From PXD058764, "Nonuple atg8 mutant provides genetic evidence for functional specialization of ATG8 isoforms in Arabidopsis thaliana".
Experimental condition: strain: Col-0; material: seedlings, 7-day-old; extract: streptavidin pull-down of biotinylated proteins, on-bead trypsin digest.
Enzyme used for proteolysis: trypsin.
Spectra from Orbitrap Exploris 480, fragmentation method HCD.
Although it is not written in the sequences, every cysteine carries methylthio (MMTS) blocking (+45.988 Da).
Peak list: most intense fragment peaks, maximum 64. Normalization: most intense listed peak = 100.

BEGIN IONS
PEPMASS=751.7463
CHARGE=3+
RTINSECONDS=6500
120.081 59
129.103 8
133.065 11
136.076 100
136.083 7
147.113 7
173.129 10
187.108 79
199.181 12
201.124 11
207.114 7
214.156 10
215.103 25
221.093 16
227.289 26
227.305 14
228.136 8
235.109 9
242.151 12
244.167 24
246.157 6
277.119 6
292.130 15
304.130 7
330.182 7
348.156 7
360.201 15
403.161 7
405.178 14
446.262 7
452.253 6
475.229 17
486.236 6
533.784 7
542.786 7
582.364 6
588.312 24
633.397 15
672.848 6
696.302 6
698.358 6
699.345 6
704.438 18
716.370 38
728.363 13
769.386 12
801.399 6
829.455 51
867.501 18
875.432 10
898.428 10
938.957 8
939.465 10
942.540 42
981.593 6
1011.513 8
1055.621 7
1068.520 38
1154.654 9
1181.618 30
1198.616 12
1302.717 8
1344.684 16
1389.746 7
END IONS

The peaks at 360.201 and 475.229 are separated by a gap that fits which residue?
The two peaks differ by 115.028; this matches aspartate (D), residue mass 115.027.

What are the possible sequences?
  QILNLTTDNANILLQIDNAR	99%

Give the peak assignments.
mz,ion
829.455,y7
942.540,y8
716.370,y6
588.312,y5
475.229,y4
360.201,y3
1198.616,b11
242.151,b2
214.156,a2
1055.621,y9
452.253,b4-NH3
582.364,b5
698.358,y6-H2O
699.345,y6-NH3
246.157,y2

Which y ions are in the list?
y2, y3, y4, y5, y6, y7, y8 and y9.

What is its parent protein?
Keratin, type I cytoskeletal 10 (KRT10, P13645, Homo sapiens), residues 209 to 228.

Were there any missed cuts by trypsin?
None present.